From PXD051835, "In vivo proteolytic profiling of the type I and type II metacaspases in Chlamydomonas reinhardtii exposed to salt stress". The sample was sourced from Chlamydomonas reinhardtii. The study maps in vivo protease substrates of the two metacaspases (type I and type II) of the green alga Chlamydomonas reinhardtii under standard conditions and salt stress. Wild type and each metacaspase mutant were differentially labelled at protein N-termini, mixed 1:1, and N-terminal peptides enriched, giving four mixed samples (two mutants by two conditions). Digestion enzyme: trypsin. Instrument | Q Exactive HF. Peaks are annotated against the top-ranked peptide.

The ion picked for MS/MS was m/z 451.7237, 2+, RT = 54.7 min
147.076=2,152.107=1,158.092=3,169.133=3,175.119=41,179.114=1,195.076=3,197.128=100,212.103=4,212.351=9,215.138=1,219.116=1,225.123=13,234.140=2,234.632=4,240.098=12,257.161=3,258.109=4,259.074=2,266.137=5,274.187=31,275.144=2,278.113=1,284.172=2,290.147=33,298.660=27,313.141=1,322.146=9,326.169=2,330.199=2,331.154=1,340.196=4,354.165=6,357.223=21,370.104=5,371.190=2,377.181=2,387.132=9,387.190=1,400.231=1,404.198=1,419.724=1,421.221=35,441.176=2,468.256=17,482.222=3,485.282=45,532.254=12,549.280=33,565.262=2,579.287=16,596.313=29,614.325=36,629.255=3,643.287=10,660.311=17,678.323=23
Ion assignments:
| m/z | ion |
|---|---|
| 175.119 | y1 +R |
| 274.187 | y2 +V |
| 421.221 | y3 +M(ox) |
| 549.280 | y4 +Q |
| 275.144 | y4(2+) |
| 678.323 | y5 +E |
| 225.123 | b2 +(pyro)-QI |
| 354.165 | b3 +E |
| 482.222 | b4 +Q |
| 629.255 | b5 +M(ox) |
| 158.092 | y1-17 |
| 257.161 | y2-17 |
| 357.223 | y3-64 |
| 404.198 | y3-17 |
| 485.282 | y4-64 |
| 532.254 | y4-17 |
| 614.325 | y5-64 |
| 660.311 | y5-18 |
| 331.154 | y5-17(2+) |
| 565.262 | b5-64 |
| 197.128 | a2 |
| 326.169 | a3 |
| 419.724 | precursor-64(2+) |
| 240.098 | int. EQ-18 |
| 258.109 | int. EQ |
| 371.190 | int. IEQ |
Top hit: (pyro)-QIEQM(ox)VR
Estimated confidence: 0.99
Modifications: cyclisation to pyroglutamate on the N-terminus and oxidation on M5
Theoretical neutral mass: 901.4328 Da
Neutral mass: 901.433 Da